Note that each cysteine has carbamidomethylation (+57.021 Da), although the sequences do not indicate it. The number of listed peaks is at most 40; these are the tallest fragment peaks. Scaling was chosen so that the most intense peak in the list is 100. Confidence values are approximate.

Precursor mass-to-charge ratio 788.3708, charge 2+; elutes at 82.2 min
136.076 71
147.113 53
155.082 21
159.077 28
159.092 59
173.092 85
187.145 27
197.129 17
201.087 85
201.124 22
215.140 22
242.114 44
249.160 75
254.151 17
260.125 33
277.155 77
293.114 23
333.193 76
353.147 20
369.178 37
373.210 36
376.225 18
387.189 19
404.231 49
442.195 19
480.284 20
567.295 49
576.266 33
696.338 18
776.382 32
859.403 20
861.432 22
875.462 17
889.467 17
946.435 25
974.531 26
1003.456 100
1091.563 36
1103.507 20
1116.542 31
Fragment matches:
147.113 y1 +K
333.193 y2 +W
404.231 y3 +A
567.295 y4 +Y
696.338 y5 +E
859.403 y6 +Y
946.435 y7 +S
1003.456 y8 +G
1116.542 y9 +L
201.087 b2 +AE
442.195 b5-H2O
173.092 a2
159.077 int TG
187.145 int TL-CO
197.129 int TL-H2O
215.140 int TL
242.114 int TGT-H2O
260.125 int TGT
293.114 int YE
373.210 int TGTL
136.076 Y immonium
159.092 W immonium
Likeliest peptide: AETGTLGSYEYAWK, 0.99
PTMs: none | Chemical formula: C72H102N16O24 | Share of listed intensity explained: 65% | Cleavages seen: 10 of 13 | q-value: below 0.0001 | Protein match: Sodium:neurotransmitter symporter family protein (HMPREF0397_1241, D5RDF6) | Location: 69-82 | Observed mass: 1574.727 Da | Order not shown by the fragments: A1-E2, T3-T5

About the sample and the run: The sample was obtained from Fusobacterium nucleatum subsp. nucleatum ATCC 23726. The sample: strain: ATCC 23726; material: cells; genome: NZ_CP028109.1. Protein digestion was performed with trypsin. Peptides were fragmented with HCD and the spectra were recorded on Orbitrap Fusion.